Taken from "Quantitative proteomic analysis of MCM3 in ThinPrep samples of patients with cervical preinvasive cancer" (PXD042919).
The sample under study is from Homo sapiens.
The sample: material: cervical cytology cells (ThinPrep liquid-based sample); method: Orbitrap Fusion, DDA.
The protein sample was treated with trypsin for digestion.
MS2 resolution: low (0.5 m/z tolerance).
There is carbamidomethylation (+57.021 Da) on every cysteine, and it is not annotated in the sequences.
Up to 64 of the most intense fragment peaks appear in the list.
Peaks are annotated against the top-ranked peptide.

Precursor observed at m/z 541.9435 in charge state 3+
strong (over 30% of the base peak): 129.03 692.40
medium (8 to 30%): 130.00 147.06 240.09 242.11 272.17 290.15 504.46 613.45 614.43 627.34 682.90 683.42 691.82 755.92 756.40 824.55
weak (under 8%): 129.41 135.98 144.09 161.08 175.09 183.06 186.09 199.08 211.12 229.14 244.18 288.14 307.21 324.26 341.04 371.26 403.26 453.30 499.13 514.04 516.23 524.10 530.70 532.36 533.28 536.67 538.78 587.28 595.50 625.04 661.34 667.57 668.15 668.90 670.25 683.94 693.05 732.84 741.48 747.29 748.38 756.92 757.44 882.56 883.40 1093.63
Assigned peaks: 129.03 [y1-H2O+]; 147.06 [y1+]; 240.09 [b2-H2O+]; 371.26 [b3+]; 403.26 [y4+]; 516.23 [y5+]; 683.42 [y12++]
Top candidate: EQLQDLHDQIAGQK picked at isotope +1
Certainty: 85%
Alternatives: EIQELKKECAGYR (10%)
Formula: C68H111N21O25
Theoretical neutral mass: 1621.8060 Da
Intensity explained: 24%
Backbone bonds with an ion: 5 of 13
Order not fixed by the main ion series: E1-Q2, Q4-Q9, A11-Q13